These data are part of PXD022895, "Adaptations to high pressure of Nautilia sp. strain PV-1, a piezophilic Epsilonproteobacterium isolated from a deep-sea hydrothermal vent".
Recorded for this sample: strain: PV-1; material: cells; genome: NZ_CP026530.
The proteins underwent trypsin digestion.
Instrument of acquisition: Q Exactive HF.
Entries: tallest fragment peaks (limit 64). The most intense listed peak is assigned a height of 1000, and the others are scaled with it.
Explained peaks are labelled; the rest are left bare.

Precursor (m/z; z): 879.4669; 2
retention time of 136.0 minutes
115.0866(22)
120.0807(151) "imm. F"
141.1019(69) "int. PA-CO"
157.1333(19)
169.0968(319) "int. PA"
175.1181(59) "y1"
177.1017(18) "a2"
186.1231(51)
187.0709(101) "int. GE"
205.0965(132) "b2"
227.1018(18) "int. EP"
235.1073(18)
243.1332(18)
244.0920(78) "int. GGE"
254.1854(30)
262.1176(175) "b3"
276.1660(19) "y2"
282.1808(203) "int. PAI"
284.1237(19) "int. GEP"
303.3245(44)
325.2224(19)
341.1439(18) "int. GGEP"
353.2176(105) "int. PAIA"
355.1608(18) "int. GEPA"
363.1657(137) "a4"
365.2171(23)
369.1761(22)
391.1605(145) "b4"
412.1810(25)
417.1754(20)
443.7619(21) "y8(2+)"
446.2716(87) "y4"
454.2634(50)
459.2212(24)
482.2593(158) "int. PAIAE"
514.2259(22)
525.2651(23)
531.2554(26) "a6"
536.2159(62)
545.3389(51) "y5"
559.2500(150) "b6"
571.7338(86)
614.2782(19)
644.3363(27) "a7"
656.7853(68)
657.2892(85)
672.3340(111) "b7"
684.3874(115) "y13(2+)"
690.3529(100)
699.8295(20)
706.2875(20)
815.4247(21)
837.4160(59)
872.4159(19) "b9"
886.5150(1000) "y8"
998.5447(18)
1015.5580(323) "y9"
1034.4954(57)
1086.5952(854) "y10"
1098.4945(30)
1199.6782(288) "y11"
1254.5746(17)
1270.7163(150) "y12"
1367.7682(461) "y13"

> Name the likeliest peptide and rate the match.
FGGEPAIAEPMLVGITR
Certainty: 0.99
Other contenders: none close

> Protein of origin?
DNA-directed RNA polymerase subunit beta' (rpoC, B9L7J7, Nautilia profundicola), residues 1419 to 1435.